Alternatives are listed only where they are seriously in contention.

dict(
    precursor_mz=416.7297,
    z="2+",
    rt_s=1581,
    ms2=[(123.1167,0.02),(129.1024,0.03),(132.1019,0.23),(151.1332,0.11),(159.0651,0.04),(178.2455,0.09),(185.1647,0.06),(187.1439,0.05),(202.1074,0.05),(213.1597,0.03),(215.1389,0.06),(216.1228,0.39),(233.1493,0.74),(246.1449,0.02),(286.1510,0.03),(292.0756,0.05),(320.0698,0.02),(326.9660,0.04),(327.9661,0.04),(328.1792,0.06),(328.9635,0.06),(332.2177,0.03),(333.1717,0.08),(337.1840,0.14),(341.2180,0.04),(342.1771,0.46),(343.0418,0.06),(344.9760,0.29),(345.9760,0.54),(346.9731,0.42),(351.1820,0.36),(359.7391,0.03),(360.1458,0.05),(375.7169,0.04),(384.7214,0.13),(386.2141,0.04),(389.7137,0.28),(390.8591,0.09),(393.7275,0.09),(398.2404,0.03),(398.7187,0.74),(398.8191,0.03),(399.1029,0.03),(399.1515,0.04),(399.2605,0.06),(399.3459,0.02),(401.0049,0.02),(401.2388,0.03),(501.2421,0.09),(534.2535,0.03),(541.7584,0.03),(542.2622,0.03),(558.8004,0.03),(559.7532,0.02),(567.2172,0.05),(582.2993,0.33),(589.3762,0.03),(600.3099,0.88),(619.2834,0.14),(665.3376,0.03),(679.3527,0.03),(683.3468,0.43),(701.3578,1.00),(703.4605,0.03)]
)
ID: ERGASVTL
Confidence in the match: 95%
Close rivals: nothing close
Modifications: none; Elemental formula: C34H61N11O13; Intensity explained: 49%; Backbone bonds with an ion: 4 of 7; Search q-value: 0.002; Protein match: Tonsoku-like protein (TONSL, Q96HA7); Location: 619-626; Species: Homo sapiens; Neutral mass: 831.445 Da
Fragment annotation:
132.1019	y1+
215.1389	y2-H2O+
233.1493	y2+
286.1510	b2+
332.2177	y3+
342.1771	b7-H2O++
351.1820	b7++
401.2388	y4-H2O+
501.2421	b5+
582.2993	b6-H2O+
600.3099	b6+
683.3468	b7-H2O+
701.3578	b7+

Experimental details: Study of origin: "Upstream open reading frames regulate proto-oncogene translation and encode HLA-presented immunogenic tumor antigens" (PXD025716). Organism: Homo sapiens. Sample details: material: CD34-enriched hematopoietic progenitor cells from mobilized blood; clinical group: benign (no hematological malignancy); extract: HLA class I peptides (W6/32 immunoaffinity); method: nano-LC-MS/MS, Orbitrap Fusion Lumos, CID, positive. The analysis was done without digesting the sample with a protease. Fragmented by CID.